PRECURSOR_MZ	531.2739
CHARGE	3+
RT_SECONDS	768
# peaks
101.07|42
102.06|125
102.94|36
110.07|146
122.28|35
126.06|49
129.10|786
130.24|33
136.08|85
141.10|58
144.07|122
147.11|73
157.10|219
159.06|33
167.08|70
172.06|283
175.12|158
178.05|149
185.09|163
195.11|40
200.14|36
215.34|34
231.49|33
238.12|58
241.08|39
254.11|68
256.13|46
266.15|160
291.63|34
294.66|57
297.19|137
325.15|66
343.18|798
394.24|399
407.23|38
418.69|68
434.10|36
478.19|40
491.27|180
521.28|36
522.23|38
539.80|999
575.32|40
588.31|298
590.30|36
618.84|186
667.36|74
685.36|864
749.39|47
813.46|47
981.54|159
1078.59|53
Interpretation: (+43.01)-QSPSAPPAKPPSTQR (90%)
Chemical formula: C67H110N22O23
Monoisotopic mass: 1590.8114 Da
Mass error: -7.2 ppm
Share of listed intensity explained: 67%
Observed mass: 1590.800 Da
Peak annotations:
101.07: immonium Q
157.10: internal SP-CO
167.08: internal SP-H2O
175.12: y1+
185.09: internal SP
195.11: internal PP
200.14: internal AK
238.12: internal PSA-H2O
256.13: internal PSA
266.15: internal APP
294.66: y5++
297.19: internal PAK
343.18: y6++
394.24: internal PPAK
407.23: y7++
491.27: y9++
539.80: y10++
575.32: y11++
588.31: y5+
618.84: y12++
667.36: y13++
685.36: y6+
813.46: y7+
981.54: y9+
1078.59: y10+

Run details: Species sampled: Homo sapiens. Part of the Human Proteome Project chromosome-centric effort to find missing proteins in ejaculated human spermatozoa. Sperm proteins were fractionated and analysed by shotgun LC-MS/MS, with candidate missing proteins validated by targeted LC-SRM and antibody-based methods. Recorded for this sample: material: ejaculated spermatozoa. These are HCD spectra.